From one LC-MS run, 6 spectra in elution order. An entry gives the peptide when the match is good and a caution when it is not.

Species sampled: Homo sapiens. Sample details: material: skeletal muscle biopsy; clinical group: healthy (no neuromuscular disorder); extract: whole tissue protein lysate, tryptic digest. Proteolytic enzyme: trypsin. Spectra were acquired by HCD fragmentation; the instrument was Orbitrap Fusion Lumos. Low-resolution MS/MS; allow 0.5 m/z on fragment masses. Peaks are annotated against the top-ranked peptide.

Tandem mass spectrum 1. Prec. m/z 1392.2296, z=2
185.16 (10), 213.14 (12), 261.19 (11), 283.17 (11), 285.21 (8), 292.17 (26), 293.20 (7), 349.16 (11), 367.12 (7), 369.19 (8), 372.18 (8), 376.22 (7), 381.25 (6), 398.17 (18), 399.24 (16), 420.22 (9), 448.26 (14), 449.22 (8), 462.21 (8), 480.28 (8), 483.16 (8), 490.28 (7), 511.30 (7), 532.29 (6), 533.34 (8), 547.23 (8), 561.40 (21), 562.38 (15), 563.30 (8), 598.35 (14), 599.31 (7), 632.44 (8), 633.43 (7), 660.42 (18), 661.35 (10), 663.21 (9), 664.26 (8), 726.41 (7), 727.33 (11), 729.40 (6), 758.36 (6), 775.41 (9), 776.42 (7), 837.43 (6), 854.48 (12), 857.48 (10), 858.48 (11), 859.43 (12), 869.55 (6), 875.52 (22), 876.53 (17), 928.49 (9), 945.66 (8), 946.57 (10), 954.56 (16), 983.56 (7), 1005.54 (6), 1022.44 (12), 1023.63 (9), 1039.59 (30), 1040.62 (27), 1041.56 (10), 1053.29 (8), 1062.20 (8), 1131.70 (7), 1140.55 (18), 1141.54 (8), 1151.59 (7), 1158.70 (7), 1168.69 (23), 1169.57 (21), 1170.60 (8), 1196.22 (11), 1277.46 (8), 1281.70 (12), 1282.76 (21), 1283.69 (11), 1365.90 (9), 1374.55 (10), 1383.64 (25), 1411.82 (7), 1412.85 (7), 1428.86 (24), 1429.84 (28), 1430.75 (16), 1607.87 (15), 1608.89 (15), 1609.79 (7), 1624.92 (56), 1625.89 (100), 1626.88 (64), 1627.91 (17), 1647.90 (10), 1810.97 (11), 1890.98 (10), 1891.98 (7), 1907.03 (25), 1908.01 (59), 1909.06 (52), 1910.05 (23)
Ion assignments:
* 261.19 = y2 +NK
* 398.17 = y3 +H
* 511.30 = y4 +L
* 598.35 = y5 +S
* 726.41 = y6 +Q
* 854.48 = y7 +Q
* 983.56 = y8 +Q[Deamidated]
* 1169.57 = y10 +EG
* 1282.76 = y11 +L
* 1429.84 = y12 +F
* 1625.89 = y14 +PV
* 1810.97 = y16 +GQ
* 1908.01 = y17 +P
* 1062.20 = y19^2 +NT
* 213.14 = b2 +VI
* 376.22 = b3 +Y
* 561.40 = b5 +QG
* 660.42 = b6 +V
* 875.52 = b8 +NT
* 381.25 = y3-NH3
* 837.43 = y7-NH3
* 1151.59 = y10-H2O
* 1411.82 = y12-H2O
* 1412.85 = y12-NH3
* 1607.87 = y14-H2O
* 1890.98 = y17-NH3
* 945.66 = y17-H2O^2
* 857.48 = b8-H2O
* 858.48 = b8-NH3
* 954.56 = b9-H2O
* 1140.55 = b11-NH3
* 185.16 = a2
* 533.34 = a5
* 632.44 = a6
* 599.31 = y5 iso1
* 661.35 = b6 iso1
* 1141.54 = b11-NH3 iso1
* 1170.60 = y10 iso1
* 1283.69 = y11 iso1
* 1430.75 = y12 iso1
* 1626.88 = y14 iso1
* 1891.98 = y17-NH3 iso1
* 1909.06 = y17 iso1
Candidate: VIYQGVNTPGQPVFLEGQ[Deamidated]QQSLHNK isolated at M+1, weak / VIYQGVNTPGQ[Deamidated]PVFLEGQQQSLHNK isolated at M+1, very weak / VIYQGVN[Deamidated]TPGQPVFLEGQQQSLHNK isolated at M+1, very weak / VIYQ[Deamidated]GVNTPGQPVFLEGQQQSLHNK isolated at M+1, very weak

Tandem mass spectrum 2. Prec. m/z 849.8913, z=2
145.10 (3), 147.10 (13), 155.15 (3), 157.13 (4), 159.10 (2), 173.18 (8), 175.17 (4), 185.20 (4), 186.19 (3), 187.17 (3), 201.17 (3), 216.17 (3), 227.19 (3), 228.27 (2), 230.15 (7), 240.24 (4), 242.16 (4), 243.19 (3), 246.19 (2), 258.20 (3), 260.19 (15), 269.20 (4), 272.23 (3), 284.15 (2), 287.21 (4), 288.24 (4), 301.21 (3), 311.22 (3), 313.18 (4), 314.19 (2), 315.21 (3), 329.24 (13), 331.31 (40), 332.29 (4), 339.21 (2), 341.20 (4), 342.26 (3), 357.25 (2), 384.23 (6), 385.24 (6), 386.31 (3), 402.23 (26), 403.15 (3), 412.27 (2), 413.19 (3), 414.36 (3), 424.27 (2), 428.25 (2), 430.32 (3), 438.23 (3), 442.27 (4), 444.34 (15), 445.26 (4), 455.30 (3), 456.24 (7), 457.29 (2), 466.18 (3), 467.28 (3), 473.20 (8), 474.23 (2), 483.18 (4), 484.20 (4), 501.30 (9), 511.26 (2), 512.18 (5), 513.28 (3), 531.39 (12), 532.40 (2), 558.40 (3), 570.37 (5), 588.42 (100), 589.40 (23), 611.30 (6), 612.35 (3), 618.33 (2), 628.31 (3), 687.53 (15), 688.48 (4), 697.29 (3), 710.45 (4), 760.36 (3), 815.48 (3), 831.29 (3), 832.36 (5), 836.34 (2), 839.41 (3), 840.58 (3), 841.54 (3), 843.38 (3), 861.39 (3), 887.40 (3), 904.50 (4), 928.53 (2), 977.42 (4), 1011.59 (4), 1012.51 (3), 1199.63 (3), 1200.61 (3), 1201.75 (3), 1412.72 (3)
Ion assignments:
* 147.10 = y1 +K
* 260.19 = y2 +L
* 331.31 = y3 +A
* 444.34 = y4 +I
* 531.39 = y5 +S
* 588.42 = y6 +G
* 687.53 = y7 +V
* 1412.72 = y14
* 173.18 = b2 +AT
* 287.21 = b3 +N
* 402.23 = b4 +D
* 501.30 = b5 +V
* 558.40 = b6 +G
* 760.36 = b8 +SD
* 861.39 = b9 +T
* 570.37 = y6-H2O
* 155.15 = b2-H2O
* 269.20 = b3-H2O
* 384.23 = b4-H2O
* 385.24 = b4-NH3
* 483.18 = b5-H2O
* 628.31 = b7-NH3
* 843.38 = b9-H2O
* 145.10 = a2
* 473.20 = a5
* 403.15 = b4 iso1
* 445.26 = y4 iso1
* 532.40 = y5 iso1
* 589.40 = y6 iso1
* 688.48 = y7 iso1
Candidate: ATNDVGSDTC[Trioxidation]VGSIALK, strong

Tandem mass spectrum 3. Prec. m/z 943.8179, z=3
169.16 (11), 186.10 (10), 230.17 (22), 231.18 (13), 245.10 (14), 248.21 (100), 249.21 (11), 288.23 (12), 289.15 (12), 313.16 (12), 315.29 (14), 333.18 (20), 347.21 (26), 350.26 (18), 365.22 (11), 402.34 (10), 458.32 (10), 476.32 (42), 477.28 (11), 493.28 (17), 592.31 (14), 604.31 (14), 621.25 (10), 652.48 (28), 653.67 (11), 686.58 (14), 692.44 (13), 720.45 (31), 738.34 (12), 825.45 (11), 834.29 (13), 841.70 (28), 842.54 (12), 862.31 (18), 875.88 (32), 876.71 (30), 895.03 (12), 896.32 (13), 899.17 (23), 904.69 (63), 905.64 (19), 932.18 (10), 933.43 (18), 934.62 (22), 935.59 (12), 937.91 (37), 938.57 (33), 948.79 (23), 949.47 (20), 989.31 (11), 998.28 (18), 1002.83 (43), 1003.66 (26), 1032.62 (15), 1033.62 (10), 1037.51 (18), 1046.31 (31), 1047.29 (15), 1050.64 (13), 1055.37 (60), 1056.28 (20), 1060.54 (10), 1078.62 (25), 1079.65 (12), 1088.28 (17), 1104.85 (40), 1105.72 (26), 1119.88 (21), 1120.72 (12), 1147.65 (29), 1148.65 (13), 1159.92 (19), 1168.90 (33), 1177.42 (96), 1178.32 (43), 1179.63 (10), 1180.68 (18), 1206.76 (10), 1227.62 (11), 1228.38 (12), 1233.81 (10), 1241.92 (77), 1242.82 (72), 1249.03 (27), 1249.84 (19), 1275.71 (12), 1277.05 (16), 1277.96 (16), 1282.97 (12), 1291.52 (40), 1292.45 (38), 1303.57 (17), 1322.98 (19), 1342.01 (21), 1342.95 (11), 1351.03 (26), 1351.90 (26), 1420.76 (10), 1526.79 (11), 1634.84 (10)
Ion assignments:
* 248.21 = y2 +TK
* 347.21 = y3 +V
* 476.32 = y4 +E
* 738.34 = y6 +FD
* 825.45 = y7 +S
* 1078.62 = y10 +GPV
* 686.58 = y13^2 +PPV
* 841.70 = y16^2 +RPG
* 899.17 = y17^2 +D
* 948.79 = y18^2 +V
* 998.28 = y19^2 +V
* 1055.37 = y20^2 +N
* 1104.85 = y21^2 +V
* 1168.90 = y22^2 +Q
* 1249.03 = y23^2 +C[Carbamidomethyl]
* 1351.03 = y25^2 +GF
* 186.10 = b2 +KG
* 333.18 = b3 +F
* 493.28 = b4 +C[Carbamidomethyl]
* 621.25 = b5 +Q
* 720.45 = b6 +V
* 834.29 = b7 +N
* 933.43 = b8 +V
* 1032.62 = b9 +V
* 1147.65 = b10 +D
* 1303.57 = b11 +R
* 652.48 = b11^2
* 875.88 = b16^2
* 904.69 = b17^2 +G
* 1002.83 = b19^2 +PV
* 1046.31 = b20^2 +S
* 1119.88 = b21^2 +F
* 1241.92 = b23^2 +DE
* 1291.52 = b24^2 +V
* 230.17 = y2-H2O
* 1060.54 = y10-H2O
* 169.16 = b2-NH3
* 315.29 = b3-H2O
* 604.31 = b5-NH3
* 1177.42 = b22^2 or y11
* 1342.01 = b25^2 or y25-H2O^2
* 937.91 = p-H2O^3
* 477.28 = y4 iso1
* 1033.62 = b9 iso1
* 1079.65 = y10 iso1
* 1148.65 = b10 iso1
Candidate: KGFC[Carbamidomethyl]QVNVVDRPGPPVGPVSFDEVTK isolated at M+1, weak

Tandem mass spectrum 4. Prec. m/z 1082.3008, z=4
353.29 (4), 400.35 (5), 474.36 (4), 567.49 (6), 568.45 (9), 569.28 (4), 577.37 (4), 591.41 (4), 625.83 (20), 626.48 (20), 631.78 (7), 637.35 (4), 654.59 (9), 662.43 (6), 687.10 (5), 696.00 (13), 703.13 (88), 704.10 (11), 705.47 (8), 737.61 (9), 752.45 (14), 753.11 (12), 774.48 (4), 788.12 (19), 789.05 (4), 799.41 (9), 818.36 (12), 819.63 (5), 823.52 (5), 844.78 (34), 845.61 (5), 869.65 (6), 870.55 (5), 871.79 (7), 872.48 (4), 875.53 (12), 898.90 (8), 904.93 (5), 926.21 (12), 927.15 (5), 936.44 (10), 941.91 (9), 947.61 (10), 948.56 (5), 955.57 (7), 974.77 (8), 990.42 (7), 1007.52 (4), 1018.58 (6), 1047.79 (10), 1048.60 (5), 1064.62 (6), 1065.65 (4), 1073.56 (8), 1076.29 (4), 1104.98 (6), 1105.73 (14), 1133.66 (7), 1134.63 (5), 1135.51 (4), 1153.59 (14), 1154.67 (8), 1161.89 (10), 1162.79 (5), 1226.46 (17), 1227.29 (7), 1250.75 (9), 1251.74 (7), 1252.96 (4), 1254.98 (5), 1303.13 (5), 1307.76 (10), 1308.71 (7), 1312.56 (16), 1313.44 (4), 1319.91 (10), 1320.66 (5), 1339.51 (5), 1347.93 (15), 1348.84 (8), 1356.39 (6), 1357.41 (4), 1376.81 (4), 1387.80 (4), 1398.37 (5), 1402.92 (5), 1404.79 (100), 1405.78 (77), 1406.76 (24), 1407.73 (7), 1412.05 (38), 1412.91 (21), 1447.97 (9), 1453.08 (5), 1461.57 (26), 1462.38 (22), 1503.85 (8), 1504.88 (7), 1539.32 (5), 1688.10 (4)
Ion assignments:
* 591.41 = y5
* 662.43 = y6 +A
* 799.41 = y7 +H
* 955.57 = y9 +GV
* 1153.59 = y11 +PT
* 1250.75 = y12 +P
* 625.83 = y12^2
* 1307.76 = y13 +G
* 654.59 = y13^2
* 1404.79 = y14 +P
* 703.13 = y14^2
* 1376.81 = y26^2
* 568.45 = b5
* 705.47 = b6 +H
* 353.29 = b6^2
* 947.61 = b8 +LE
* 474.36 = b8^2
* 1133.66 = b10 +GE
* 696.00 = b12^2 +KE
* 788.12 = b14^2 +IA
* 1688.10 = b15 +I
* 844.78 = b15^2
* 926.21 = b16^2 +Y
* 1105.73 = b19^2 +Q[Deamidated]DD
* 1226.46 = b21^2 +LE
* 1312.56 = b23^2 +GD
* 875.53 = b23^3
* 1461.57 = b26^2 +AQV
* 752.45 = b13^2 or y15^2
* 818.36 = b7 or b21^3
* 941.91 = y27^3 or b25^3
* 1412.05 = y27^2 or b25^2
* 569.28 = b5 iso1
* 948.56 = b8 iso1
* 1134.63 = b10 iso1
* 1154.67 = y11 iso1
* 1251.74 = y12 iso1
* 1308.71 = y13 iso1
* 1405.78 = y14 iso1
Candidate: RLQAVHLEGEKEIAIYQ[Deamidated]DDLEGDAQVPGPPTGVHASEISR, weak / RLQAVHLEGEKEIAIYQDDLEGDAQVPGPPTGVHASEISR isolated at M+1, very weak

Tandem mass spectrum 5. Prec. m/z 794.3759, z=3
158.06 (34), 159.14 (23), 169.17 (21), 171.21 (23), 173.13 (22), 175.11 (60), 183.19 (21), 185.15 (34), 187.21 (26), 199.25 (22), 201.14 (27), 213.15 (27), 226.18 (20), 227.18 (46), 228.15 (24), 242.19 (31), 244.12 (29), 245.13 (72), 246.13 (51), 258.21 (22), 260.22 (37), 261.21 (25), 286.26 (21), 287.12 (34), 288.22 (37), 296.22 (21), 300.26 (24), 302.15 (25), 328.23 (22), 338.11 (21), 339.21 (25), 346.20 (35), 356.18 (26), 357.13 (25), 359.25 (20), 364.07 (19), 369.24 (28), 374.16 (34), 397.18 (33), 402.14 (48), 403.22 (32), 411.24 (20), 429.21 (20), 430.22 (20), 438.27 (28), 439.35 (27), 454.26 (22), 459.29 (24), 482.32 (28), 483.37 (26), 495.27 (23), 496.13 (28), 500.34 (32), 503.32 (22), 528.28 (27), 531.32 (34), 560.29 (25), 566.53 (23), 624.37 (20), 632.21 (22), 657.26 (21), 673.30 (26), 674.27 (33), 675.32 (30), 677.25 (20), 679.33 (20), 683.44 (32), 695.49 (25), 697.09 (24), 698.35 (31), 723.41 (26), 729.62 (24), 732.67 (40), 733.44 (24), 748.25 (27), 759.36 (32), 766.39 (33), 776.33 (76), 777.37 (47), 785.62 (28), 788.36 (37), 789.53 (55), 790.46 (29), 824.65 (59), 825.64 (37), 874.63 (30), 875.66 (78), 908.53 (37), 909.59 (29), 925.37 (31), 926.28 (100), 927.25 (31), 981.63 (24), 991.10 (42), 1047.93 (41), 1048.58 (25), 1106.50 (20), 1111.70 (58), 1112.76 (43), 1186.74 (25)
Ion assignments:
* 175.11 = y1 +R
* 288.22 = y2 +I
* 402.14 = y10^3
* 875.66 = y15^2
* 732.67 = y19^3
* 302.15 = b2 +WD
* 359.25 = b3 +G
* 632.21 = b5 +LC[Carbamidomethyl]
* 438.27 = b7^2 +SR
* 925.37 = b16^2
* 1047.93 = b18^2 +EN[Deamidated]
* 454.26 = b4-H2O
* 788.36 = p-H2O^3
Candidate: WDGLC[Carbamidomethyl]SRDSTTRETALEN[Deamidated]IR, very weak / WDGLC[Carbamidomethyl]SRDSTTRETALENIR isolated at M+1, very weak

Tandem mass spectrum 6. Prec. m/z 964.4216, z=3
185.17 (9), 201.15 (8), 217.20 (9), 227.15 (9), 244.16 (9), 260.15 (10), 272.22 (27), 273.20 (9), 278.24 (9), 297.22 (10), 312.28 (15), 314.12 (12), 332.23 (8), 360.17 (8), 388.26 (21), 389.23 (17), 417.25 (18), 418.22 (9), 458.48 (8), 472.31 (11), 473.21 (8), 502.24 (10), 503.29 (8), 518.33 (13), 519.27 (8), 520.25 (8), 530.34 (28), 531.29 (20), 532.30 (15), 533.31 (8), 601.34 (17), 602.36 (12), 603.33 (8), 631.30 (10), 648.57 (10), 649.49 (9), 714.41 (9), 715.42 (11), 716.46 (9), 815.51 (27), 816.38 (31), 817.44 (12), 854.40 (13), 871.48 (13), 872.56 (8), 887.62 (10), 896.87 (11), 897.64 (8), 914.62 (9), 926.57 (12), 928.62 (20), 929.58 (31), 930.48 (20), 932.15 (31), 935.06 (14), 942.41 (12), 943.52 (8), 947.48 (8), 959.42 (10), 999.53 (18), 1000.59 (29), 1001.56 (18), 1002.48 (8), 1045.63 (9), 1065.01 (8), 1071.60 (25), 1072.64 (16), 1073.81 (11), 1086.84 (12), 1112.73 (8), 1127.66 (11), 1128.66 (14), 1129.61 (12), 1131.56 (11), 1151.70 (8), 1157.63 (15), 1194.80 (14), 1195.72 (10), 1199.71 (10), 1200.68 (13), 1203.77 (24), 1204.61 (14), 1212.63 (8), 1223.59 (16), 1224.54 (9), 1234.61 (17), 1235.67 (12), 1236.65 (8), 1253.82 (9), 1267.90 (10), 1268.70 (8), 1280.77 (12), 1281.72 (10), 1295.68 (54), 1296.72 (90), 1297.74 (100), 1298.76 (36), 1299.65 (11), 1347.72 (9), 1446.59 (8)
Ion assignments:
* 631.30 = y5
* 260.15 = b2 +KM
* 388.26 = b4 +GA
* 871.48 = b9
* 942.41 = b10 +A
* 1071.60 = b11 +E
* 1234.61 = b12 +Y
* 1347.72 = b13 +L
* 332.23 = y3-NH3
* 1446.59 = y13-H3PO4
* 926.57 = y16-H3PO4^2
* 932.15 = p-H3PO4^3
* 872.56 = b9 iso1
* 943.52 = b10 iso1
* 1072.64 = b11 iso1
* 1235.67 = b12 iso1
Candidate: KMGAPESGLAEYLFDKHTLGDS[Phospho]DNES, weak / KMGAPESGLAEYLFDKHT[Phospho]LGDSDNES, very weak